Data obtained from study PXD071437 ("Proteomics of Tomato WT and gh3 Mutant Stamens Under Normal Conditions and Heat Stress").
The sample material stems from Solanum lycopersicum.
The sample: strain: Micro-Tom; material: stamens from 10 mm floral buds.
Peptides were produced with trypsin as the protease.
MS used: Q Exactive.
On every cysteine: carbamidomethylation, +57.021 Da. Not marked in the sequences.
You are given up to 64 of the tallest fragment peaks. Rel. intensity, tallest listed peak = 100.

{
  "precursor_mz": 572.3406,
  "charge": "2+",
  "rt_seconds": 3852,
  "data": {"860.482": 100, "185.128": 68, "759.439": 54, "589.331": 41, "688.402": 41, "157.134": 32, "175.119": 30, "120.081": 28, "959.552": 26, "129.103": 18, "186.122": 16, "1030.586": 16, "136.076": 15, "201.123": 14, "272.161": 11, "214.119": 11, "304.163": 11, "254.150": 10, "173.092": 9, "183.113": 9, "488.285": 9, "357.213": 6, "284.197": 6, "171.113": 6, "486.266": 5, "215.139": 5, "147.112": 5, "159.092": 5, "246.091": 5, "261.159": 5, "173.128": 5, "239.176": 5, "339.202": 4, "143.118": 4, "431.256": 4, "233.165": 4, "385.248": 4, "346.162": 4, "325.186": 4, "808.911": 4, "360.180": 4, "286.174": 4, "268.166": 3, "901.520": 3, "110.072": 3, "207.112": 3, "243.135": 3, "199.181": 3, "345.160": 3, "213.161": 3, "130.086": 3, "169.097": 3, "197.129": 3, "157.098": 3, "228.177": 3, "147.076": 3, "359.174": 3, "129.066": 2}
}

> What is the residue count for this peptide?
The peptide is 11 residues long.

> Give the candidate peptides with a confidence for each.
LAVTAVTALER
How sure: 99%

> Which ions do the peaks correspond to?
860.482 is y8+, 185.128 is b2+, 759.439 is y7+, 589.331 is y5+, 688.402 is y6+, 157.134 is a2+, 175.119 is y1+, 959.552 is y9+, 1030.586 is y10+, 201.123 is VT internal, 272.161 is AVT internal, 304.163 is y2+, 254.150 is AVT-H2O internal, 173.092 is TA internal, 183.113 is VT-H2O internal, 488.285 is y4+, 284.197 is b3+, 171.113 is AV internal, 215.139 is LE-CO internal, 173.128 is VT-CO internal, 143.118 is AV-CO internal, 385.248 is b4+, 243.135 is LE internal

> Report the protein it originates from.
Uncharacterized protein (LOC101246948, A0A3Q7HWB3), residues 140 to 150.

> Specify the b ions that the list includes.
b2, b3 and b4.